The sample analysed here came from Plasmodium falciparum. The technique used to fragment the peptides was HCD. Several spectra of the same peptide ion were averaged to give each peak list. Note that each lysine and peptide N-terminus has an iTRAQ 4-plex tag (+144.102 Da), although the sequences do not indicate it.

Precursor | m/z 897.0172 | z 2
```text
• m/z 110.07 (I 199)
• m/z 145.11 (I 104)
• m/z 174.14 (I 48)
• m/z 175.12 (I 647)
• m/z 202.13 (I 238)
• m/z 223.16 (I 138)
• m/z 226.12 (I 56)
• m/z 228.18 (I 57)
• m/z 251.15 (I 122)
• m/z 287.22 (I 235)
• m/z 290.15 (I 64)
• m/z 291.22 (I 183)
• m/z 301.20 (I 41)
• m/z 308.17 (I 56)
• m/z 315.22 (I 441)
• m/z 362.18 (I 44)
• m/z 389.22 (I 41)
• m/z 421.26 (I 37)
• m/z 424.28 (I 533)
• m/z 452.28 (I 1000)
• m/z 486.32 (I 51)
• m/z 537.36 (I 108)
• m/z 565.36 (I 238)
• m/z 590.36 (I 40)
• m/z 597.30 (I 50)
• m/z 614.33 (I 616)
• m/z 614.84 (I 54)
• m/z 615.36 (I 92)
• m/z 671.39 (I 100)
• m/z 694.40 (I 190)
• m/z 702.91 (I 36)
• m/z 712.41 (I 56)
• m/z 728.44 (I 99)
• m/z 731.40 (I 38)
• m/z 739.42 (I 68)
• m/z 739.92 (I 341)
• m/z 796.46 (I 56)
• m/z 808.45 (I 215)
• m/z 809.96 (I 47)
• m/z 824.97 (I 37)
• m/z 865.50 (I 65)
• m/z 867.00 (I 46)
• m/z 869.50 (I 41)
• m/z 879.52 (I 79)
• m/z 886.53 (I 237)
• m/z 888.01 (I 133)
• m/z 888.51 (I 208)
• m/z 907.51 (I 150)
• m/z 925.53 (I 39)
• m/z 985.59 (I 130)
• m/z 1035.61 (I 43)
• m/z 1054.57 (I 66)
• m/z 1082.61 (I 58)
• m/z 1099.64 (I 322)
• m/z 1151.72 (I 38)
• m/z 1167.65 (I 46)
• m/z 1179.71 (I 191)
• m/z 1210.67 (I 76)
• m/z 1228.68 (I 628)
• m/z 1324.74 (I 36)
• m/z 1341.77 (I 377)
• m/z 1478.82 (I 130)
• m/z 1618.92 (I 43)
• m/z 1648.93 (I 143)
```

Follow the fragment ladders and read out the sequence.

The precursor has m/z 897.0172 and charge 2+, which gives a neutral mass of 1792.020 Da.

Take water plus a proton (19.018) as the start and read the y series from the C-terminus:
y1 175.12: +156.10 = R
y2 290.15: +115.03 = D
y3 389.22: +99.07 = V
y5 614.33: +225.11 = a gap (could be P + Q, in either order)
y6 886.53: +272.20 = K(+144.10)
y7 985.59: +99.06 = V
y8 1099.64: +114.05 = N
y9 1228.68: +129.04 = E
y10 1341.77: +113.09 = L/I
y11 1478.82: +137.05 = H
Going from the last y ion to the whole peptide (MH+): 314.21 = a gap (could be A + V, or G + L/I, after taking off the terminal +144.10, in either order)

Stepping through the b ions from the N-terminus, beginning from a proton (1.007):
b1 202.13: +201.12 = G with the terminal +144.10
b2 315.22: +113.09 = L/I
b3 452.28: +137.06 = H
b4 565.36: +113.08 = L/I
b5 694.40: +129.04 = E
b6 808.45: +114.05 = N
b7 907.51: +99.06 = V
b8 1179.71: +272.20 = K(+144.10)
b? 1618.92: +439.21 = a stretch of undetermined residues
Whole peptide (MH+, less water) minus the last b ion: 156.10 = R

Combined: GLHLENVK[gap 225.11]VDR. These steps give only the mass of each gap. Any L could be I.

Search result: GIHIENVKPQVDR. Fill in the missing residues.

PQ accounts for the 225.11 gap (calc. 225.111).
The peptide's calculated mass is 1792.020 Da.

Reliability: 99%
Ions assigned:
b3: 452.28
y1: 175.12
y9: 1228.68
y5: 614.33
a3: 424.28
b2: 315.22
y10: 1341.77
y11(2+): 739.92
y8: 1099.64
b1: 202.13
b4: 565.36
y6: 886.53
a2: 287.22
b6: 808.45
precursor-NH3(2+): 888.51
imm H: 110.07
b8: 1179.71
b5: 694.40
b7: 907.51
int. IH-CO: 223.16
precursor-H2O(2+): 888.01
y11: 1478.82
y7: 985.59
int. IH: 251.15
a4: 537.36
tag ion: 145.11
y10(2+): 671.39
int. ENVK: 615.36
a7: 879.52
y9-H2O: 1210.67
y2: 290.15
y8-NH3: 1082.61
y12(2+): 796.46
int. PQ: 226.12
y9(2+): 614.84
int. NVK: 486.32
y5-NH3: 597.30
a1: 174.14
b12(2+): 809.96
b12: 1618.92
y3: 389.22
y6-NH3: 869.50
b8(2+): 590.36
a8: 1151.72
y11-NH3(2+): 731.40
b10(2+): 702.91
y10-NH3: 1324.74